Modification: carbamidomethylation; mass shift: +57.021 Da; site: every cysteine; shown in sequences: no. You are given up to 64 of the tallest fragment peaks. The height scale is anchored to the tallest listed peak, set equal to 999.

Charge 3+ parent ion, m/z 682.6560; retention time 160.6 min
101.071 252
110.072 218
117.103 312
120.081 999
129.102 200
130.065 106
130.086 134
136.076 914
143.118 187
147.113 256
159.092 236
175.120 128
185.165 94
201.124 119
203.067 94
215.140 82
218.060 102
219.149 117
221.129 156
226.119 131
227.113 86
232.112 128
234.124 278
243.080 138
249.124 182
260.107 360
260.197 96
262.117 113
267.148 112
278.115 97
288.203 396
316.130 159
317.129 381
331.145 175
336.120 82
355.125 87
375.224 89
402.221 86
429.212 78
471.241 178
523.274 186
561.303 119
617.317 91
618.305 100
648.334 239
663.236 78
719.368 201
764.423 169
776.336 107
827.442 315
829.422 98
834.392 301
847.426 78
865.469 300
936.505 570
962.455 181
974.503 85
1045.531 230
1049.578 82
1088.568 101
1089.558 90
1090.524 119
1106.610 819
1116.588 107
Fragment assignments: 120.08 (immonium F), 136.08 (immonium Y), 288.20 (y2), 834.39 (y8), 234.12 (a2), 101.07 (immonium Q), 648.33 (y6), 719.37 (y7), 962.46 (y9), 175.12 (y1), 1090.52 (y10), 561.30 (y5), 262.12 (b2)
Call: NFYDFLGVQQDASSADIR (prob. 99%)
Molecular formula: C90H132N24O31
Theoretical neutral mass: 2044.9490 Da
Backbone bonds with an ion: 9 of 17
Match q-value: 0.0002
Organism: Gallus gallus
Precursor neutral mass: 2044.946 Da
Residues the ladder does not order: N1-F2, Y3-V8, S14-D16

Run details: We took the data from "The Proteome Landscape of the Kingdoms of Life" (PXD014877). Sample conditions: organism: Gallus gallus; fraction: high-pH fraction 7. Protease for the digest: trypsin. For these measurements the instrument was Q Exactive and fragmentation was done by HCD.